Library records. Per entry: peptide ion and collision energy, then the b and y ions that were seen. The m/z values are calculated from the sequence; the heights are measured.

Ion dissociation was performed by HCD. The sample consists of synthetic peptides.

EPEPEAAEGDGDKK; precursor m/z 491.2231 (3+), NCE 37
{147.113, 32} [y1] | {227.103, 100} [b2] | {275.208, 69} [y2] | {447.256, 44} [y4] | {558.762, 24} [y11²⁺] | {562.283, 23} [y5] | {619.305, 66} [y6] | {748.347, 40} [y7] |
{819.384, 36} [y8] | {890.421, 44} [y9] | {1019.464, 22} [y10]

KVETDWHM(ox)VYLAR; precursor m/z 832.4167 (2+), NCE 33
{175.119, 100} [y1] | {228.171, 28} [b2] | {246.156, 38} [y2] | {357.213, 32} [b3] | {359.240, 41} [y3] | {453.237, 26} [y7²⁺] | {458.261, 19} [b4] | {522.303, 49} [y4] |
{546.276, 20} [y8²⁺] | {573.288, 65} [b5] | {621.372, 50} [y5] | {654.314, 16} [y10²⁺] | {709.842, 15} [b11²⁺] | {718.835, 67} [y11²⁺] | {759.367, 25} [b6] | {768.407, 58} [y6] |
{896.426, 38} [b7] | {905.466, 61} [y7] | {1091.546, 49} [y8] | {1206.572, 25} [y9] | {1307.620, 31} [y10] | {1436.663, 26} [y11]

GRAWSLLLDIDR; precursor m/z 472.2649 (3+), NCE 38
{175.119, 73} [y1] | {214.130, 8} [b2] | {279.643, 1} [b5²⁺] | {285.167, 4} [b3] | {290.146, 11} [y2] | {316.174, 1} [y5²⁺] | {336.185, 1} [b6²⁺] | {403.230, 79} [y3] |
{471.246, 10} [b4] | {518.257, 100} [y4] | {558.278, 52} [b5] | {631.341, 91} [y5] | {671.362, 86} [b6] | {744.425, 26} [y6] | {784.446, 31} [b7] | {857.509, 2} [y7] |
{1012.557, 1} [b9]

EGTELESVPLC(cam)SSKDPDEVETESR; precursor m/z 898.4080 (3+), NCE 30
{175.119, 3} [y1] | {187.071, 4} [b2] | {262.151, 6} [y2] | {288.119, 7} [b3] | {391.194, 2} [y3] | {417.162, 8} [b4] | {492.241, 6} [y4] | {530.246, 4} [b5] |
{531.241, 2} [y9²⁺] | {621.284, 6} [y5] | {659.288, 2} [b6] | {696.318, 2} [y12²⁺] | {720.352, 5} [y6] | {739.834, 2} [y13²⁺] | {819.849, 12} [y14²⁺] | {849.395, 10} [y7] |
{876.391, 6} [y15²⁺] | {924.918, 100} [y16²⁺] | {974.452, 15} [y17²⁺] | {1017.968, 22} [y18²⁺] | {1061.475, 37} [y9] | {1082.489, 24} [y19²⁺] | {1139.031, 11} [y20²⁺] | {1176.501, 13} [y10] |
{1203.552, 2} [y21²⁺] | {1304.596, 2} [y11] | {1391.629, 5} [y12] | {1478.661, 6} [y13] | {1848.828, 2} [y16]